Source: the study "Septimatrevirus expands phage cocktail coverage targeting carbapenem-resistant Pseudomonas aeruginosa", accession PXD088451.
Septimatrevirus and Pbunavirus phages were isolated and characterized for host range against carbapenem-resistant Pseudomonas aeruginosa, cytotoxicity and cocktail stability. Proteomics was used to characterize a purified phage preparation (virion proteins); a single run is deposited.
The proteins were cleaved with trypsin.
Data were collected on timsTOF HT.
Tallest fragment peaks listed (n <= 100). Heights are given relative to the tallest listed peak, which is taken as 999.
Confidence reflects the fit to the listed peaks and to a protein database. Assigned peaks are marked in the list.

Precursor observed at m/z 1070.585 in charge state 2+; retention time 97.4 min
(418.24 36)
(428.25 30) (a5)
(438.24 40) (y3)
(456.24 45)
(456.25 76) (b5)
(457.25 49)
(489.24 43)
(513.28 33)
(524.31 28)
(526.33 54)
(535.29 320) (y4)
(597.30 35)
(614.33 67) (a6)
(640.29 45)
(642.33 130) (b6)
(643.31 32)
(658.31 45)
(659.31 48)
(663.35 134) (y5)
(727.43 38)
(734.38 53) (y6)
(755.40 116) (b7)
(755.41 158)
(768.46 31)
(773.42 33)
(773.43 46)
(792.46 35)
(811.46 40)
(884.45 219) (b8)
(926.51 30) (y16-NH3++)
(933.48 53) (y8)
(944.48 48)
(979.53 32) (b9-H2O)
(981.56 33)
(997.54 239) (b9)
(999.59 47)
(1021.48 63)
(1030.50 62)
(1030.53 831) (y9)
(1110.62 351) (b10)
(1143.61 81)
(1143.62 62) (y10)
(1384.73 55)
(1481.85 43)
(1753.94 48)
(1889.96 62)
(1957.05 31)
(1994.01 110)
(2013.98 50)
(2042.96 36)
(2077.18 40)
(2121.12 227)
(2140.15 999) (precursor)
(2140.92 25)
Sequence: AAEALWLELLPQAAQPYQK (99%)
Mods: none | Chemical formula: C100H154N24O28 | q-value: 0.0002 | Order not fixed by the main ion series: A1-L5, Q12-A13, Y17-K19